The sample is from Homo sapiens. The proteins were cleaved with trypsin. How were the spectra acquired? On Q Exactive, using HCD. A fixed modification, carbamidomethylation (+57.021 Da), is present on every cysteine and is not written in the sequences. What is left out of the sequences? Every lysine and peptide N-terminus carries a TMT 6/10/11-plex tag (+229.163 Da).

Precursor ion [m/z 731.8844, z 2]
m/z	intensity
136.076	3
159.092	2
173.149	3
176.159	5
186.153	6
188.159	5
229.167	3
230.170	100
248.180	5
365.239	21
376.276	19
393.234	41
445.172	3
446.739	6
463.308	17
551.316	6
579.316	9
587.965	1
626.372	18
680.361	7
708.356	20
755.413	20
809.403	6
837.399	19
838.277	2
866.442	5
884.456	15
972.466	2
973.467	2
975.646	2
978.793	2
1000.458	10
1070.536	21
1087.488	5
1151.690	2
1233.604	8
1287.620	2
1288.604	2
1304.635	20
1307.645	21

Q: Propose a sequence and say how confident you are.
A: YWEEYSK
Conf.: 0.99
Other candidates: none in contention

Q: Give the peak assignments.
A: 376.276 is y1; 463.308 is y2; 626.372 is y3; 755.413 is y4; 884.456 is y5; 1070.536 is y6; 393.234 is b1; 579.316 is b2; 708.356 is b3; 837.399 is b4; 1000.458 is b5; 1087.488 is b6; 866.442 is y5-H2O; 365.239 is a1; 551.316 is a2; 680.361 is a3; 809.403 is a4; 972.466 is a5; 445.172 is int. WEE; 136.076 is immonium Y; 159.092 is immonium W; 230.170 is whole tag; 973.467 is a5 13C

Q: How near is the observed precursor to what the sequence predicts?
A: Calc. m/z 731.8846, error -0.2 ppm.

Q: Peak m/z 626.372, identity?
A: Identity of m/z 626.372: y3 - the last 3 residues (YSK), charge 1+.